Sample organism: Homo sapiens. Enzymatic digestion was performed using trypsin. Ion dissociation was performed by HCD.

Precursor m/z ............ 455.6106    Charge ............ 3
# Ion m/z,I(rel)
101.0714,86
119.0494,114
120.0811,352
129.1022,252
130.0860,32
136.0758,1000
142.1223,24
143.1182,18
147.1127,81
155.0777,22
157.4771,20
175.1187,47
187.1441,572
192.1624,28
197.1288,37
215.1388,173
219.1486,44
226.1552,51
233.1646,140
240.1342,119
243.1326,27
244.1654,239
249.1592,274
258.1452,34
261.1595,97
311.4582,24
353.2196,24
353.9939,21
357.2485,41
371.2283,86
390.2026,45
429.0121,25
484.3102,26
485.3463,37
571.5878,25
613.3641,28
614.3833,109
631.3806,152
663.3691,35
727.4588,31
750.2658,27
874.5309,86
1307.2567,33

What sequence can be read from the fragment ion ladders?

For precursor m/z 455.6106 and charge 3+: neutral mass 1363.810 Da.

y series, C-terminal end first, starting from the mass of water plus a proton (19.018):
y1 147.1127: +128.0949 = K
y2 244.1654: +97.0527 = P
y3 357.2485: +113.0831 = L/I
y4 485.3463: +128.0978 = K
y5 614.3833: +129.0370 = E
y6 727.4588: +113.0755 = L/I
y7 874.5309: +147.0721 = F
The last y ion falls 490.29 short of MH+, which corresponds to a gap that this step does not resolve

These steps get as far as {490.29}FLEKLPK, leaving the gaps open. Read L as L or I.

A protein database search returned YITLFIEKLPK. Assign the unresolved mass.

The gap of 490.29 is YITL, calculated 490.279.
The whole peptide comes to 1363.812 Da, against 1363.810 measured.

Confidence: almost certain
Matched peaks: 120.0811 = imm F; 129.1022 = y1-H2O; 130.0860 = y1-NH3; 136.0758 = imm Y; 147.1127 = y1; 187.1441 = int IT-CO; 197.1288 = int IT-H2O; 215.1388 = int IT; 226.1552 = y2-H2O; 233.1646 = int LF-CO; 240.1342 = int EK-H2O; 243.1326 = int IE; 244.1654 = y2; 249.1592 = a2; 258.1452 = int EK; 261.1595 = int LF; 353.2196 = int IEK-H2O; 357.2485 = y3; 371.2283 = int IEK; 390.2026 = int FIE; 484.3102 = int IEKL; 485.3463 = y4; 614.3833 = y5; 727.4588 = y6; 874.5309 = y7